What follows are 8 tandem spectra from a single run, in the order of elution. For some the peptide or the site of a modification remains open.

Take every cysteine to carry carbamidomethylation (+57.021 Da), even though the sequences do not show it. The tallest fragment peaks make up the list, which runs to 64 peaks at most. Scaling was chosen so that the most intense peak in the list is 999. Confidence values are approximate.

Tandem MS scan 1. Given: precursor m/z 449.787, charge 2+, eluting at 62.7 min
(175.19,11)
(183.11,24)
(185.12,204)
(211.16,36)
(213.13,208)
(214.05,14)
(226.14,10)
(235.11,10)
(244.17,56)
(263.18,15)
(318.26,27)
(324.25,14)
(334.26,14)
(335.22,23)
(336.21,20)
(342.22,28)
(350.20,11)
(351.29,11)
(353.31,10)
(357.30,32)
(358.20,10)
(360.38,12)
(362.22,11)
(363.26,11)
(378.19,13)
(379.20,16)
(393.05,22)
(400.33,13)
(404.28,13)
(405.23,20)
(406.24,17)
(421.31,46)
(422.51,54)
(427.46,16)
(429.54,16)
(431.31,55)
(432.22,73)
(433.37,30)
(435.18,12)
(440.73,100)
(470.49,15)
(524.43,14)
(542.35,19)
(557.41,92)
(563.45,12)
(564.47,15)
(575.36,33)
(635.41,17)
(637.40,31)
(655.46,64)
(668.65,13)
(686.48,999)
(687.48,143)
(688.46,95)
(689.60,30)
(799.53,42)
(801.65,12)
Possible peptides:
1. VIESLLPK, firm, 99%
Peak assignments:
(175.19,11) [unassigned]
(183.11,24) [unassigned]
(185.12,204) [a2]
(211.16,36) [unassigned]
(213.13,208) [b2]
(214.05,14) [unassigned]
(226.14,10) [unassigned]
(235.11,10) [unassigned]
(244.17,56) [y2]
(263.18,15) [unassigned]
(318.26,27) [unassigned]
(324.25,14) [unassigned]
(334.26,14) [unassigned]
(335.22,23) [unassigned]
(336.21,20) [unassigned]
(342.22,28) [b3]
(350.20,11) [unassigned]
(351.29,11) [unassigned]
(353.31,10) [unassigned]
(357.30,32) [y3]
(358.20,10) [y3 M+1]
(360.38,12) [unassigned]
(362.22,11) [unassigned]
(363.26,11) [unassigned]
(378.19,13) [unassigned]
(379.20,16) [unassigned]
(393.05,22) [unassigned]
(400.33,13) [unassigned]
(404.28,13) [unassigned]
(405.23,20) [unassigned]
(406.24,17) [unassigned]
(421.31,46) [unassigned]
(422.51,54) [unassigned]
(427.46,16) [unassigned]
(429.54,16) [unassigned]
(431.31,55) [unassigned]
(432.22,73) [unassigned]
(433.37,30) [unassigned]
(435.18,12) [unassigned]
(440.73,100) [p-H2O++]
(470.49,15) [unassigned]
(524.43,14) [unassigned]
(542.35,19) [unassigned]
(557.41,92) [y5]
(563.45,12) [unassigned]
(564.47,15) [unassigned]
(575.36,33) [unassigned]
(635.41,17) [unassigned]
(637.40,31) [b6-H2O]
(655.46,64) [b6]
(668.65,13) [unassigned]
(686.48,999) [y6]
(687.48,143) [y6 M+1]
(688.46,95) [unassigned]
(689.60,30) [unassigned]
(799.53,42) [y7]
(801.65,12) [unassigned]

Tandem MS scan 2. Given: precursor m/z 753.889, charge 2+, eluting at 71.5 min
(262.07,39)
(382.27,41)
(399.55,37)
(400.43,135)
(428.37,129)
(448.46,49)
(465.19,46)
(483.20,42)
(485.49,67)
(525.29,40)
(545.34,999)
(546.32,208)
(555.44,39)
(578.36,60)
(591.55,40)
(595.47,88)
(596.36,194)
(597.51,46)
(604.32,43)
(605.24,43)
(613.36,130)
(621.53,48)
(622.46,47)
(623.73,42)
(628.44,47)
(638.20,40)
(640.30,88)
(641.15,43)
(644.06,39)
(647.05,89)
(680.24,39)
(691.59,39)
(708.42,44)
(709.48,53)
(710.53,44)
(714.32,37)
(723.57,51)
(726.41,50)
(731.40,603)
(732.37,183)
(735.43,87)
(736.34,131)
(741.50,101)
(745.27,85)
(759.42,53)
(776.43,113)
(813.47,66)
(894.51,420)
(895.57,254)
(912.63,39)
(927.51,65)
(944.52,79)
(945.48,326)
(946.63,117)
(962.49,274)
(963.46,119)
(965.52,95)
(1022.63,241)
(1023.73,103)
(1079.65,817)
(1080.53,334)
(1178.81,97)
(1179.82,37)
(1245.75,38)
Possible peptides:
1. LTNVGGAYWPSVSR, firm, 99%
Peak assignments:
(262.07,39) [y2]
(382.27,41) [unassigned]
(399.55,37) [unassigned]
(400.43,135) [a4]
(428.37,129) [b4]
(448.46,49) [unassigned]
(465.19,46) [unassigned]
(483.20,42) [unassigned]
(485.49,67) [unassigned]
(525.29,40) [b6-NH3]
(545.34,999) [y5]
(546.32,208) [y5 M+1]
(555.44,39) [unassigned]
(578.36,60) [unassigned]
(591.55,40) [unassigned]
(595.47,88) [b7-H2O]
(596.36,194) [b7-NH3]
(597.51,46) [b7-NH3 M+1]
(604.32,43) [unassigned]
(605.24,43) [unassigned]
(613.36,130) [b7]
(621.53,48) [unassigned]
(622.46,47) [unassigned]
(623.73,42) [unassigned]
(628.44,47) [unassigned]
(638.20,40) [unassigned]
(640.30,88) [unassigned]
(641.15,43) [unassigned]
(644.06,39) [unassigned]
(647.05,89) [y12++]
(680.24,39) [unassigned]
(691.59,39) [unassigned]
(708.42,44) [unassigned]
(709.48,53) [unassigned]
(710.53,44) [unassigned]
(714.32,37) [y6-NH3]
(723.57,51) [unassigned]
(726.41,50) [unassigned]
(731.40,603) [y6]
(732.37,183) [y6 M+1]
(735.43,87) [unassigned]
(736.34,131) [unassigned]
(741.50,101) [unassigned]
(745.27,85) [unassigned]
(759.42,53) [b8-NH3]
(776.43,113) [b8]
(813.47,66) [unassigned]
(894.51,420) [y7]
(895.57,254) [y7 M+1]
(912.63,39) [unassigned]
(927.51,65) [unassigned]
(944.52,79) [b9-H2O]
(945.48,326) [b9-NH3]
(946.63,117) [b9-NH3 M+1]
(962.49,274) [b9]
(963.46,119) [b9 M+1]
(965.52,95) [y8]
(1022.63,241) [y9]
(1023.73,103) [y9 M+1]
(1079.65,817) [y10]
(1080.53,334) [y10 M+1]
(1178.81,97) [y11]
(1179.82,37) [y11 M+1]
(1245.75,38) [b12]

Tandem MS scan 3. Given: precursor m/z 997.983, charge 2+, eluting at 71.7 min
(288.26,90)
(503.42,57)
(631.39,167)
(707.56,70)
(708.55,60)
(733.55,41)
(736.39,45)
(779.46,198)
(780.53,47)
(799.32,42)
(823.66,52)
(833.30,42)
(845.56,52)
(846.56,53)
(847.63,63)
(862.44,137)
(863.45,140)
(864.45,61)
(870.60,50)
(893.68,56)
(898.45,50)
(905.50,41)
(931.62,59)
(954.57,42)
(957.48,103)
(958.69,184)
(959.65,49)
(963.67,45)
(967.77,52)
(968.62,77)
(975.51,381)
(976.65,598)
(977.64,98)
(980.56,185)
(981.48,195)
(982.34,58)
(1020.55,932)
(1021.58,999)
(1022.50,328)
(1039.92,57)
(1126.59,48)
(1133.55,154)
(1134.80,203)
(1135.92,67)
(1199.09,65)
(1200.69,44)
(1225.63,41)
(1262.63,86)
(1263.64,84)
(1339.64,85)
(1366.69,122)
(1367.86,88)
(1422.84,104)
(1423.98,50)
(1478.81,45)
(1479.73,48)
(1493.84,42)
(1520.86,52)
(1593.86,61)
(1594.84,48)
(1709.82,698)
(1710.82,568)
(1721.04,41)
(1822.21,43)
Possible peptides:
1. FAIADSQEIPTDCASLTR, tentative, 60%
2. anything else, tentative, 40%
Peak assignments:
(288.26,90) [unassigned]
(503.42,57) [unassigned]
(631.39,167) [unassigned]
(707.56,70) [y6]
(708.55,60) [unassigned]
(733.55,41) [b7]
(736.39,45) [unassigned]
(779.46,198) [unassigned]
(780.53,47) [unassigned]
(799.32,42) [unassigned]
(823.66,52) [unassigned]
(833.30,42) [unassigned]
(845.56,52) [unassigned]
(846.56,53) [unassigned]
(847.63,63) [unassigned]
(862.44,137) [b8]
(863.45,140) [unassigned]
(864.45,61) [unassigned]
(870.60,50) [unassigned]
(893.68,56) [unassigned]
(898.45,50) [unassigned]
(905.50,41) [y8-H2O]
(931.62,59) [unassigned]
(954.57,42) [unassigned]
(957.48,103) [b9-H2O]
(958.69,184) [unassigned]
(959.65,49) [unassigned]
(963.67,45) [unassigned]
(967.77,52) [unassigned]
(968.62,77) [unassigned]
(975.51,381) [b9]
(976.65,598) [unassigned]
(977.64,98) [unassigned]
(980.56,185) [unassigned]
(981.48,195) [unassigned]
(982.34,58) [unassigned]
(1020.55,932) [y9]
(1021.58,999) [unassigned]
(1022.50,328) [unassigned]
(1039.92,57) [unassigned]
(1126.59,48) [unassigned]
(1133.55,154) [y10]
(1134.80,203) [unassigned]
(1135.92,67) [unassigned]
(1199.09,65) [unassigned]
(1200.69,44) [unassigned]
(1225.63,41) [unassigned]
(1262.63,86) [y11]
(1263.64,84) [y11 M+1]
(1339.64,85) [unassigned]
(1366.69,122) [unassigned]
(1367.86,88) [unassigned]
(1422.84,104) [unassigned]
(1423.98,50) [unassigned]
(1478.81,45) [unassigned]
(1479.73,48) [unassigned]
(1493.84,42) [unassigned]
(1520.86,52) [unassigned]
(1593.86,61) [unassigned]
(1594.84,48) [unassigned]
(1709.82,698) [unassigned]
(1710.82,568) [unassigned]
(1721.04,41) [unassigned]
(1822.21,43) [unassigned]

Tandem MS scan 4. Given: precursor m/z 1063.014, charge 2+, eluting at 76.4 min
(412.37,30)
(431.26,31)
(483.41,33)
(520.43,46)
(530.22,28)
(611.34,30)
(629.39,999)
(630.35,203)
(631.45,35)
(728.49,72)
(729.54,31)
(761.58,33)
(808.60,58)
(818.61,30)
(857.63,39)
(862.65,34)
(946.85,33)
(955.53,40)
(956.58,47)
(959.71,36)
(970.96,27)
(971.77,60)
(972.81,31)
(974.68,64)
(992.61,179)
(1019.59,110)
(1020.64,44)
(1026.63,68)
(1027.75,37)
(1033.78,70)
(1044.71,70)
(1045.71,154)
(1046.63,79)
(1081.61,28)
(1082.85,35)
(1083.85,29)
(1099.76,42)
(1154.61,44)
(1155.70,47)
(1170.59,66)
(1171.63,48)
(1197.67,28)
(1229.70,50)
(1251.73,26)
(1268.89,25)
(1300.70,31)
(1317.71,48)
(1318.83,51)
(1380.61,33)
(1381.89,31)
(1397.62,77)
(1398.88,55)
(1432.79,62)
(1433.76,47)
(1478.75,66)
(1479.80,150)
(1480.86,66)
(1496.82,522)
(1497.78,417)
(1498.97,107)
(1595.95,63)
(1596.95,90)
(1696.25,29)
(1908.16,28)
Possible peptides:
1. APVYVYDFAQNEVPGQEAK, firm, 99%
Peak assignments:
(412.37,30) [unassigned]
(431.26,31) [b4]
(483.41,33) [unassigned]
(520.43,46) [unassigned]
(530.22,28) [b5]
(611.34,30) [y6-H2O]
(629.39,999) [y6]
(630.35,203) [y6 M+1]
(631.45,35) [unassigned]
(728.49,72) [y7]
(729.54,31) [y7 M+1]
(761.58,33) [unassigned]
(808.60,58) [b7]
(818.61,30) [unassigned]
(857.63,39) [y8]
(862.65,34) [unassigned]
(946.85,33) [unassigned]
(955.53,40) [b8]
(956.58,47) [unassigned]
(959.71,36) [unassigned]
(970.96,27) [unassigned]
(971.77,60) [y9]
(972.81,31) [y9 M+1]
(974.68,64) [unassigned]
(992.61,179) [unassigned]
(1019.59,110) [unassigned]
(1020.64,44) [unassigned]
(1026.63,68) [b9]
(1027.75,37) [unassigned]
(1033.78,70) [unassigned]
(1044.71,70) [unassigned]
(1045.71,154) [unassigned]
(1046.63,79) [unassigned]
(1081.61,28) [y10-H2O]
(1082.85,35) [unassigned]
(1083.85,29) [unassigned]
(1099.76,42) [y10]
(1154.61,44) [b10]
(1155.70,47) [unassigned]
(1170.59,66) [y11]
(1171.63,48) [y11 M+1]
(1197.67,28) [unassigned]
(1229.70,50) [unassigned]
(1251.73,26) [b11-NH3]
(1268.89,25) [b11]
(1300.70,31) [y12-NH3]
(1317.71,48) [y12]
(1318.83,51) [unassigned]
(1380.61,33) [b12-NH3]
(1381.89,31) [unassigned]
(1397.62,77) [b12]
(1398.88,55) [unassigned]
(1432.79,62) [y13]
(1433.76,47) [y13 M+1]
(1478.75,66) [b13-H2O]
(1479.80,150) [b13-NH3]
(1480.86,66) [b13-NH3 M+1]
(1496.82,522) [b13]
(1497.78,417) [b13 M+1]
(1498.97,107) [unassigned]
(1595.95,63) [y14]
(1596.95,90) [unassigned]
(1696.25,29) [unassigned]
(1908.16,28) [b17]

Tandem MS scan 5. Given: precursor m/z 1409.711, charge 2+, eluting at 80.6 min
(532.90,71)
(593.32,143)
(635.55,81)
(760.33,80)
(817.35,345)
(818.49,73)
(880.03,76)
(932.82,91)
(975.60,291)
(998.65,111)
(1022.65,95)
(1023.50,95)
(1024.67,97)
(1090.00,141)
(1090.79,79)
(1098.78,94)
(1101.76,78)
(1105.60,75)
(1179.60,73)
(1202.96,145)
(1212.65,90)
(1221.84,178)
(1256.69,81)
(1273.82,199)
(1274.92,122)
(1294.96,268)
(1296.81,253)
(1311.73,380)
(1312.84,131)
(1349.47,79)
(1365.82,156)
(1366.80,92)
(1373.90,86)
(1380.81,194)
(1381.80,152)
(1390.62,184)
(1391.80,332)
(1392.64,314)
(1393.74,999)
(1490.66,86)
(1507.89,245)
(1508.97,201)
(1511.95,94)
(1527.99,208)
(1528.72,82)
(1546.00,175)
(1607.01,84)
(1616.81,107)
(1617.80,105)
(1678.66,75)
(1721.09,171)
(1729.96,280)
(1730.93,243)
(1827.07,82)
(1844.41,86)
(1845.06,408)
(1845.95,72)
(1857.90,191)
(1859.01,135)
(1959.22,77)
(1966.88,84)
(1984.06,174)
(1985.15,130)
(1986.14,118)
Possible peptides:
1. LTYLINQDHNVSFALNGTPTSTGGLGK, good, 90%
Peak assignments:
(532.90,71) [unassigned]
(593.32,143) [unassigned]
(635.55,81) [unassigned]
(760.33,80) [unassigned]
(817.35,345) [y9]
(818.49,73) [unassigned]
(880.03,76) [unassigned]
(932.82,91) [unassigned]
(975.60,291) [y11]
(998.65,111) [unassigned]
(1022.65,95) [unassigned]
(1023.50,95) [unassigned]
(1024.67,97) [unassigned]
(1090.00,141) [unassigned]
(1090.79,79) [unassigned]
(1098.78,94) [b9]
(1101.76,78) [unassigned]
(1105.60,75) [unassigned]
(1179.60,73) [unassigned]
(1202.96,145) [y13]
(1212.65,90) [b10]
(1221.84,178) [unassigned]
(1256.69,81) [y14-NH3]
(1273.82,199) [y14]
(1274.92,122) [y14 M+1]
(1294.96,268) [unassigned]
(1296.81,253) [unassigned]
(1311.73,380) [b11]
(1312.84,131) [b11 M+1]
(1349.47,79) [unassigned]
(1365.82,156) [unassigned]
(1366.80,92) [unassigned]
(1373.90,86) [unassigned]
(1380.81,194) [b12-H2O]
(1381.80,152) [unassigned]
(1390.62,184) [unassigned]
(1391.80,332) [unassigned]
(1392.64,314) [unassigned]
(1393.74,999) [unassigned]
(1490.66,86) [unassigned]
(1507.89,245) [y16]
(1508.97,201) [y16 M+1]
(1511.95,94) [unassigned]
(1527.99,208) [b13-H2O]
(1528.72,82) [b13-NH3]
(1546.00,175) [b13]
(1607.01,84) [y17]
(1616.81,107) [b14]
(1617.80,105) [b14 M+1]
(1678.66,75) [unassigned]
(1721.09,171) [y18]
(1729.96,280) [b15]
(1730.93,243) [b15 M+1]
(1827.07,82) [b16-NH3]
(1844.41,86) [unassigned]
(1845.06,408) [unassigned]
(1845.95,72) [unassigned]
(1857.90,191) [y19]
(1859.01,135) [y19 M+1]
(1959.22,77) [unassigned]
(1966.88,84) [unassigned]
(1984.06,174) [b18-H2O]
(1985.15,130) [unassigned]
(1986.14,118) [unassigned]

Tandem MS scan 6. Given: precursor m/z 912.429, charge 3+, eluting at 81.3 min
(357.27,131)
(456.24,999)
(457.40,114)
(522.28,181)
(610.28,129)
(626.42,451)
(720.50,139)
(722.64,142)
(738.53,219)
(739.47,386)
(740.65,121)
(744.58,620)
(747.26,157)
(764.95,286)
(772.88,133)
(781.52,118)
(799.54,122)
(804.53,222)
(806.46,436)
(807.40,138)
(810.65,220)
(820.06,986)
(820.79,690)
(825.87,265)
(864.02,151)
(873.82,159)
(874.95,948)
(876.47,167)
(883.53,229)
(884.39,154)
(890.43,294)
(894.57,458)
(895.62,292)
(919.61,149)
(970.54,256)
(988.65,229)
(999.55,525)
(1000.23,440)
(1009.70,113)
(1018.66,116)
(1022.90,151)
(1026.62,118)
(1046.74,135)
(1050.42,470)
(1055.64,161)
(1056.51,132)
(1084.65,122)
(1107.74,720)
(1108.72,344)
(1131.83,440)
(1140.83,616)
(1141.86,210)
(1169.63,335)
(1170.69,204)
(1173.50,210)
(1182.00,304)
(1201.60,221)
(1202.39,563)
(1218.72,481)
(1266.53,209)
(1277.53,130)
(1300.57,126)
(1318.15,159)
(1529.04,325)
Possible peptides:
1. GFEGMDTYSPYPLHGGSEALGLPPSR, firm, 99%
Peak assignments:
(357.27,131) [unassigned]
(456.24,999) [y4]
(457.40,114) [y4 M+1]
(522.28,181) [b5]
(610.28,129) [unassigned]
(626.42,451) [y6]
(720.50,139) [unassigned]
(722.64,142) [unassigned]
(738.53,219) [unassigned]
(739.47,386) [y7]
(740.65,121) [y7 M+1]
(744.58,620) [y15++]
(747.26,157) [unassigned]
(764.95,286) [unassigned]
(772.88,133) [unassigned]
(781.52,118) [unassigned]
(799.54,122) [unassigned]
(804.53,222) [unassigned]
(806.46,436) [unassigned]
(807.40,138) [unassigned]
(810.65,220) [y8]
(820.06,986) [unassigned]
(820.79,690) [unassigned]
(825.87,265) [y16++]
(864.02,151) [unassigned]
(873.82,159) [unassigned]
(874.95,948) [y17++]
(876.47,167) [unassigned]
(883.53,229) [unassigned]
(884.39,154) [unassigned]
(890.43,294) [unassigned]
(894.57,458) [unassigned]
(895.62,292) [unassigned]
(919.61,149) [unassigned]
(970.54,256) [b9-H2O]
(988.65,229) [unassigned]
(999.55,525) [unassigned]
(1000.23,440) [unassigned]
(1009.70,113) [unassigned]
(1018.66,116) [unassigned]
(1022.90,151) [unassigned]
(1026.62,118) [y10]
(1046.74,135) [b20-H2O++]
(1050.42,470) [y20++]
(1055.64,161) [b20++]
(1056.51,132) [unassigned]
(1084.65,122) [unassigned]
(1107.74,720) [y21++]
(1108.72,344) [unassigned]
(1131.83,440) [b22-H2O++]
(1140.83,616) [b22++ or y12]
(1141.86,210) [unassigned]
(1169.63,335) [unassigned]
(1170.69,204) [unassigned]
(1173.50,210) [y22++]
(1182.00,304) [unassigned]
(1201.60,221) [y23++]
(1202.39,563) [unassigned]
(1218.72,481) [unassigned]
(1266.53,209) [y24++]
(1277.53,130) [y13]
(1300.57,126) [unassigned]
(1318.15,159) [unassigned]
(1529.04,325) [unassigned]

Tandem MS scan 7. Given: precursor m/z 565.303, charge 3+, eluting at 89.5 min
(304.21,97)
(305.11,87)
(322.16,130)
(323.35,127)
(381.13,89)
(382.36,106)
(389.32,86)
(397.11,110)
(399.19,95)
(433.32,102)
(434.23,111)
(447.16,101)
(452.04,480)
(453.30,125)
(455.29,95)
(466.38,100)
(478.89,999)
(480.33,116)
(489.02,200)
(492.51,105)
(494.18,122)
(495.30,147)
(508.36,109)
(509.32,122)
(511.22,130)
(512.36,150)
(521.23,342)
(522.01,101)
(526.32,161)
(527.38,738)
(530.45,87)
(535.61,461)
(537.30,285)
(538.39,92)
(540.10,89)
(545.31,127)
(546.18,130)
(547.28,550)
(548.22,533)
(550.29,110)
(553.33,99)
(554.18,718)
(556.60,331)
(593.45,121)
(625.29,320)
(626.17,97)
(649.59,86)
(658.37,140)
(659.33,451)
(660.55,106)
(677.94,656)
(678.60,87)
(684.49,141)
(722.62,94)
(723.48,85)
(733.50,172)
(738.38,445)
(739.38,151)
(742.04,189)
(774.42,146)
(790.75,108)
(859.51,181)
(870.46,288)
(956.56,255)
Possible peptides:
1. NPQGLDIPSLFEHVK, firm, 99%
Peak assignments:
(304.21,97) [unassigned]
(305.11,87) [unassigned]
(322.16,130) [b3-H2O]
(323.35,127) [unassigned]
(381.13,89) [unassigned]
(382.36,106) [unassigned]
(389.32,86) [unassigned]
(397.11,110) [b4]
(399.19,95) [unassigned]
(433.32,102) [unassigned]
(434.23,111) [unassigned]
(447.16,101) [unassigned]
(452.04,480) [unassigned]
(453.30,125) [unassigned]
(455.29,95) [unassigned]
(466.38,100) [unassigned]
(478.89,999) [y8++]
(480.33,116) [unassigned]
(489.02,200) [unassigned]
(492.51,105) [unassigned]
(494.18,122) [unassigned]
(495.30,147) [y4-NH3 or y13+++]
(508.36,109) [unassigned]
(509.32,122) [unassigned]
(511.22,130) [unassigned]
(512.36,150) [y4]
(521.23,342) [unassigned]
(522.01,101) [unassigned]
(526.32,161) [unassigned]
(527.38,738) [y14+++]
(530.45,87) [unassigned]
(535.61,461) [y9++]
(537.30,285) [unassigned]
(538.39,92) [unassigned]
(540.10,89) [unassigned]
(545.31,127) [unassigned]
(546.18,130) [unassigned]
(547.28,550) [unassigned]
(548.22,533) [unassigned]
(550.29,110) [unassigned]
(553.33,99) [unassigned]
(554.18,718) [unassigned]
(556.60,331) [unassigned]
(593.45,121) [unassigned]
(625.29,320) [b6]
(626.17,97) [b6 M+1]
(649.59,86) [y11++]
(658.37,140) [unassigned]
(659.33,451) [y5]
(660.55,106) [unassigned]
(677.94,656) [y12++]
(678.60,87) [unassigned]
(684.49,141) [unassigned]
(722.62,94) [unassigned]
(723.48,85) [unassigned]
(733.50,172) [unassigned]
(738.38,445) [b7]
(739.38,151) [b7 M+1]
(742.04,189) [y13++]
(774.42,146) [b14++]
(790.75,108) [unassigned]
(859.51,181) [y7]
(870.46,288) [unassigned]
(956.56,255) [y8]

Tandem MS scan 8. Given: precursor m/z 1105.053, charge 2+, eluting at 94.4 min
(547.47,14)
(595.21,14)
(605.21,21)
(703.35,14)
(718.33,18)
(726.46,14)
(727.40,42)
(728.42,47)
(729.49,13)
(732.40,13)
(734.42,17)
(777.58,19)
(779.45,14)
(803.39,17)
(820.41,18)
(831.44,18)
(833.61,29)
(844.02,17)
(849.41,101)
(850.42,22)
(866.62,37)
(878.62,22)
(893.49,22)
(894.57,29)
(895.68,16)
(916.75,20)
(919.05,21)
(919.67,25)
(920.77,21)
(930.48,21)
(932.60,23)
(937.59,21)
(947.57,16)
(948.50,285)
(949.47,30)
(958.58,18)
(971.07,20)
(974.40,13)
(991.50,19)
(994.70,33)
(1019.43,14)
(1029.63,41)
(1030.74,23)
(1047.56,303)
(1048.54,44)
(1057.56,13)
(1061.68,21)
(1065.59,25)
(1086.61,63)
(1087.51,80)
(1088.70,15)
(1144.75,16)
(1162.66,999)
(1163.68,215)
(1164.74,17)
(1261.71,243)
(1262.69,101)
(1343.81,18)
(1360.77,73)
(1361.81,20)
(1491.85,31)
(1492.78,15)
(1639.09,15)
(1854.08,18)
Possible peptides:
1. VDVQEFMVVPAGASSFAEGLR, firm, 99%
Peak assignments:
(547.47,14) [unassigned]
(595.21,14) [unassigned]
(605.21,21) [unassigned]
(703.35,14) [unassigned]
(718.33,18) [unassigned]
(726.46,14) [unassigned]
(727.40,42) [unassigned]
(728.42,47) [unassigned]
(729.49,13) [unassigned]
(732.40,13) [unassigned]
(734.42,17) [unassigned]
(777.58,19) [unassigned]
(779.45,14) [y7]
(803.39,17) [unassigned]
(820.41,18) [unassigned]
(831.44,18) [b7-H2O]
(833.61,29) [unassigned]
(844.02,17) [unassigned]
(849.41,101) [b7]
(850.42,22) [b7 M+1]
(866.62,37) [y8]
(878.62,22) [unassigned]
(893.49,22) [unassigned]
(894.57,29) [unassigned]
(895.68,16) [unassigned]
(916.75,20) [unassigned]
(919.05,21) [unassigned]
(919.67,25) [unassigned]
(920.77,21) [unassigned]
(930.48,21) [b8-H2O]
(932.60,23) [unassigned]
(937.59,21) [y9]
(947.57,16) [unassigned]
(948.50,285) [b8]
(949.47,30) [b8 M+1]
(958.58,18) [unassigned]
(971.07,20) [unassigned]
(974.40,13) [unassigned]
(991.50,19) [unassigned]
(994.70,33) [unassigned]
(1019.43,14) [unassigned]
(1029.63,41) [b9-H2O]
(1030.74,23) [b9-H2O M+1]
(1047.56,303) [b9]
(1048.54,44) [unassigned]
(1057.56,13) [unassigned]
(1061.68,21) [unassigned]
(1065.59,25) [y11]
(1086.61,63) [unassigned]
(1087.51,80) [unassigned]
(1088.70,15) [unassigned]
(1144.75,16) [unassigned]
(1162.66,999) [y12]
(1163.68,215) [y12 M+1]
(1164.74,17) [unassigned]
(1261.71,243) [y13]
(1262.69,101) [y13 M+1]
(1343.81,18) [unassigned]
(1360.77,73) [y14]
(1361.81,20) [y14 M+1]
(1491.85,31) [y15]
(1492.78,15) [y15 M+1]
(1639.09,15) [unassigned]
(1854.08,18) [unassigned]

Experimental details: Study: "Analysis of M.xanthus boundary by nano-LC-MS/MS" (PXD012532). Organism(s): Myxococcus xanthus DK 1622. Conditions of this sample: strain: DK1622; material: colony cells from interaction zone; medium: CTT agar (1.5%); pairing: wild type with wild type (non-boundary); genotype: wild type. Proteins were digested with trypsin. Acquired on LTQ Orbitrap Velos with CID. MS2 resolution: low (0.5 m/z tolerance).